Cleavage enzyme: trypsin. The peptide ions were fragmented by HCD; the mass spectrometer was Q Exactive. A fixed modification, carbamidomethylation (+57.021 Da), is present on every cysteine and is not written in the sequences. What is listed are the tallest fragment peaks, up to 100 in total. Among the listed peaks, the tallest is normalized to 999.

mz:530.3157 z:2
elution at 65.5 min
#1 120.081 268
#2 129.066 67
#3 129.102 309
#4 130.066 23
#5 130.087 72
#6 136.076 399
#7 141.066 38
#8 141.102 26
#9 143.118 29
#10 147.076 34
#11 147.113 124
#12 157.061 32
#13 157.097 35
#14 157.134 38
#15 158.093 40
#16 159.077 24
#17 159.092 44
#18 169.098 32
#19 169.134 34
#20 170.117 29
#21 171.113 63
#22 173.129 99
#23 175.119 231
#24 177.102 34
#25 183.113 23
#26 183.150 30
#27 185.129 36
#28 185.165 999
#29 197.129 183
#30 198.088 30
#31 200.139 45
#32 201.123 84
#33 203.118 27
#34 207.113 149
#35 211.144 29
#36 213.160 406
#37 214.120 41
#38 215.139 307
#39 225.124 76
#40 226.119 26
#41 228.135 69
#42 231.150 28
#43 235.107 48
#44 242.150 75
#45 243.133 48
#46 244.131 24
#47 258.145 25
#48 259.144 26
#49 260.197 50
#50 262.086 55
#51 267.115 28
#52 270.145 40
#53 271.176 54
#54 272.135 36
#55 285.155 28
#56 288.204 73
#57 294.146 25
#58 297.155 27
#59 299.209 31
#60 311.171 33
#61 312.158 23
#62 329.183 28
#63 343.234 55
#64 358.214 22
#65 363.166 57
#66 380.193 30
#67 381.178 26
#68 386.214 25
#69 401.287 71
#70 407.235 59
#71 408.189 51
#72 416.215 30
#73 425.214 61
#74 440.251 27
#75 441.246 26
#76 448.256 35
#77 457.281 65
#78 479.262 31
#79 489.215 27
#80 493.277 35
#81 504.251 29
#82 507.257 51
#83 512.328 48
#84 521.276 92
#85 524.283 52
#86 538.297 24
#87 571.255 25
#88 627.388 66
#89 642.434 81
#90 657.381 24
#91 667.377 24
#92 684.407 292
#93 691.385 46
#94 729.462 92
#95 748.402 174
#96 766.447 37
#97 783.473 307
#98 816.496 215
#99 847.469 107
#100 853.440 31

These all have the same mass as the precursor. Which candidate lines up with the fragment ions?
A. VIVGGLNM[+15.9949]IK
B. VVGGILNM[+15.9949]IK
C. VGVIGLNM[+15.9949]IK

Answer: A (VIVGGLNM[+15.9949]IK). Compare the matched b and y ions: 8 for A, 4 for B and 6 for C.

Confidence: 0.99
Fragment assignments: y1-H2O at 129.102 | y1-NH3 at 130.087 | y1 at 147.113 | a2 at 185.165 | b2 at 213.160 | internal VGG at 214.120 | internal GGL at 228.135 | y2 at 260.197 | internal GLN at 285.155 | y3-CH4SO at 343.234 | y3 at 407.235 | y4-CH4SO at 457.281 | y4-NH3 at 504.251 | y4 at 521.276 | y6-CH4SO at 627.388 | y7-CH4SO at 684.407 | y6 at 691.385 | y7 at 748.402 | y8-CH4SO at 783.473 | y8 at 847.469